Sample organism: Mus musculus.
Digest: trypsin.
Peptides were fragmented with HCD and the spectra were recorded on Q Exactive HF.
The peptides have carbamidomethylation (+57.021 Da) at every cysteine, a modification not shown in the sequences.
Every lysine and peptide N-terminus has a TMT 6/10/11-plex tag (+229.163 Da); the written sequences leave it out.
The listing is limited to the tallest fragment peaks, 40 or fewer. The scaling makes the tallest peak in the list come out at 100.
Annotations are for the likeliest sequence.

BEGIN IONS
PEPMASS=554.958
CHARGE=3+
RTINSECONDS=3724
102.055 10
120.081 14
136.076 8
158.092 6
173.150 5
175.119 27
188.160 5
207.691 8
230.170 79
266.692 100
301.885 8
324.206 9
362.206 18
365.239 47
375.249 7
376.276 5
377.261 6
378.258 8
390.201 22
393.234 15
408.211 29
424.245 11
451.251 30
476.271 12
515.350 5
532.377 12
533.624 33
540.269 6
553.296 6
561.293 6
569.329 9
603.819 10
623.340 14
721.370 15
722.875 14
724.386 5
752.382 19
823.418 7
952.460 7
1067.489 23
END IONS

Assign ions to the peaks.
y1 (175.12), y2 (532.38), y2(2+) (266.69), y3(2+) (324.21), y5(2+) (424.25), b1 (393.23), b2 (540.27), y1-17 (158.09), y2-17 (515.35), y7-18(2+) (553.30), b2-64 (476.27), b3-64 (623.34), b4-64 (752.38), b5-64 (823.42), b6-64 (952.46), b7-64 (1067.49), a1 (365.24), prec-64(3+) (533.62), imm. E (102.06), imm. F (120.08), imm. Y (136.08), tag ion (230.17)

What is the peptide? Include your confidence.
YM[Oxidation]FEAEDKR (confidence 99%)

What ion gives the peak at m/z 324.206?
The signal at m/z 324.206 corresponds to y3(2+), namely the last 3 residues (DKR), charge 2+.

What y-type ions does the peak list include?
y1, y2, y3 and y5.

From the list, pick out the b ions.
b1 and b2.